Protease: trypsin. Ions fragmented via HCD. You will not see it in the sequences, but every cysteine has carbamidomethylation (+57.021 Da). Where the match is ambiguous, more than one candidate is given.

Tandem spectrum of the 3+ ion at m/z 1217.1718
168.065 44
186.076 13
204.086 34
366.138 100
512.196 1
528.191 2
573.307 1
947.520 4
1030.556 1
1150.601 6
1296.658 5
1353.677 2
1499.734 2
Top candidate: no confident match
Measured neutral mass: 3648.494 Da